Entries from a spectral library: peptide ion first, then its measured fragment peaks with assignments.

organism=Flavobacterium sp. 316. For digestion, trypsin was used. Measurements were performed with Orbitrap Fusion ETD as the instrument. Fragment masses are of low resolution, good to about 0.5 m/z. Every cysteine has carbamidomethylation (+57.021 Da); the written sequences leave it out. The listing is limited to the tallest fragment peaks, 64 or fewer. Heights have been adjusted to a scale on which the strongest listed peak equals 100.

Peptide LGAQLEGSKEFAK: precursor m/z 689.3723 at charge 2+
BEGIN PEAKS
129.18 (100%) y1-H2O
130.15 (35%)
136.14 (39%)
147.06 (53%) y1
171.10 (75%) b2
175.10 (27%)
183.08 (13%)
185.09 (12%)
197.19 (16%)
200.16 (41%) y2-H2O
201.14 (25%)
218.27 (25%) y2
224.14 (15%) b3-H2O
226.15 (15%)
228.12 (13%)
242.16 (54%) b3
243.19 (23%)
249.24 (17%)
257.05 (45%)
259.18 (58%)
297.04 (15%)
313.48 (16%)
325.25 (17%)
327.37 (17%)
342.23 (17%) a4
353.27 (32%) b4-NH3
365.25 (23%) y3
370.27 (43%) b4
371.16 (22%)
384.33 (16%)
411.51 (13%)
438.32 (15%)
439.59 (22%)
443.34 (12%)
476.22 (19%) y4-H2O
483.44 (14%) b5
494.32 (16%) y4
495.24 (19%)
501.35 (14%)
504.93 (22%) y9^2
543.65 (27%)
560.14 (40%)
587.39 (12%)
620.36 (17%)
627.35 (13%)
633.14 (33%) y12^2
638.83 (14%)
643.66 (21%)
644.42 (18%)
667.21 (15%)
678.26 (15%)
680.92 (20%)
766.37 (76%) y7
767.39 (29%) y7 M+1
770.61 (13%)
877.46 (24%) y8-H2O
878.38 (15%)
895.42 (65%) y8
896.47 (52%)
973.38 (13%)
1008.61 (81%) y9
1009.62 (44%) y9 M+1
1051.61 (14%)
1052.58 (14%)
END PEAKS
Estimated confidence: almost certain, 99%

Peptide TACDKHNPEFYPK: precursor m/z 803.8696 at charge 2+
BEGIN PEAKS
129.25 (65%) y1-H2O
130.26 (14%)
133.17 (19%)
136.21 (12%) immonium Y
145.16 (31%) a2
147.17 (29%) y1
155.11 (9%) b2-H2O
173.21 (10%) b2
175.12 (18%)
197.20 (8%)
204.16 (9%)
216.14 (14%)
226.34 (27%)
227.22 (14%)
231.20 (9%)
244.20 (100%) y2
245.14 (20%)
252.12 (13%)
262.28 (12%)
275.86 (27%)
331.28 (10%)
351.29 (8%)
373.28 (10%)
374.19 (8%)
395.36 (11%)
407.24 (21%) y3
452.31 (9%)
488.33 (18%)
502.36 (8%)
511.32 (12%)
519.07 (12%)
522.78 (15%)
535.00 (14%)
575.47 (22%)
578.34 (10%)
582.30 (8%)
587.00 (11%)
606.29 (8%)
632.45 (13%)
695.36 (24%) b6-H2O
696.22 (9%) b6-H2O M+1
715.29 (8%)
718.21 (8%)
753.27 (12%) y12^2
775.39 (9%)
780.32 (20%) y6
781.31 (10%) y6 M+1
827.17 (16%) b7
828.33 (15%)
848.65 (12%)
862.33 (12%)
887.37 (9%)
894.55 (12%) y7
897.16 (9%)
918.34 (8%)
947.53 (12%)
1031.62 (9%) y8
1032.49 (14%)
1044.61 (40%)
1059.57 (9%)
1192.56 (8%)
1200.58 (12%) b10
1201.39 (12%)
1363.81 (14%)
END PEAKS
Estimated confidence: almost certain, 99%

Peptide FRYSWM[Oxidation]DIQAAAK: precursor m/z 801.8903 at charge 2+
BEGIN PEAKS
129.22 (84%) y1-H2O
130.16 (72%)
136.28 (23%) immonium Y
147.19 (70%) y1
157.25 (26%)
159.17 (34%) immonium W
169.17 (21%)
185.21 (17%)
200.15 (18%) y2-H2O
201.15 (34%)
209.28 (16%)
216.25 (33%)
218.30 (67%) y2
238.20 (18%)
244.25 (53%)
256.23 (26%)
284.10 (16%)
287.29 (22%) b2-NH3
288.32 (54%)
289.29 (37%) y3
324.21 (18%)
342.24 (20%) y4-H2O
343.27 (16%)
360.34 (30%) y4
361.24 (17%)
371.30 (23%)
387.39 (29%)
441.19 (17%)
467.30 (21%) b3
501.88 (24%) b7^2
534.21 (17%)
553.04 (25%)
570.19 (19%)
581.14 (25%)
585.35 (21%)
592.03 (18%)
594.88 (24%)
601.66 (17%)
608.24 (39%)
712.38 (29%) a5
740.54 (17%) b5
741.72 (18%)
769.77 (33%)
770.49 (40%)
794.80 (19%)
818.85 (19%)
883.46 (19%)
887.53 (20%) b6
888.47 (17%)
921.30 (17%)
932.52 (100%)
933.52 (64%)
938.45 (54%)
939.55 (27%)
1002.47 (56%) b7
1003.58 (39%) b7 M+1
1026.64 (19%)
1116.61 (18%)
1179.52 (35%)
1180.58 (16%)
1215.67 (24%) a9
1314.73 (16%) b10
1322.85 (20%)
1393.70 (20%)
END PEAKS
Estimated confidence: almost certain, 99%

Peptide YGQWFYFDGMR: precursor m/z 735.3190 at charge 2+
BEGIN PEAKS
120.20 (13%) immonium F
129.13 (11%)
130.11 (13%)
136.08 (100%)
137.11 (9%)
141.21 (3%)
147.07 (6%)
148.10 (4%)
158.16 (8%) y1-NH3
159.08 (23%) immonium W
169.08 (5%)
175.15 (27%) y1
176.13 (4%)
186.17 (12%)
187.19 (5%)
193.12 (10%) a2
221.12 (23%) b2
222.10 (5%)
238.15 (17%)
239.26 (4%)
248.23 (4%)
269.14 (7%)
270.19 (12%)
283.17 (14%)
289.19 (8%) y2-NH3
306.14 (12%) y2
311.21 (11%)
321.14 (13%) a3
334.16 (10%)
349.12 (37%) b3
350.09 (11%) b3 M+1
363.16 (99%) y3
364.13 (22%) y3 M+1
402.32 (4%)
445.14 (5%)
451.30 (5%)
452.21 (4%)
461.31 (7%) y4-NH3
474.31 (5%)
478.19 (12%) y4
490.27 (6%)
507.33 (4%) a4
535.21 (5%) b4
608.30 (7%) y5-NH3
609.21 (5%)
616.37 (4%) y9-H2O^2
617.28 (4%)
625.30 (31%) y5
626.35 (14%) y5 M+1
627.27 (4%)
637.28 (5%)
771.47 (3%)
788.37 (48%) y6
789.36 (38%)
790.38 (11%)
935.41 (54%) y7
936.36 (43%)
937.36 (21%)
1121.49 (34%) y8
1122.45 (33%)
1123.47 (21%)
1306.56 (5%) y10
1307.56 (9%)
1308.51 (5%)
END PEAKS
Estimated confidence: almost certain, 99%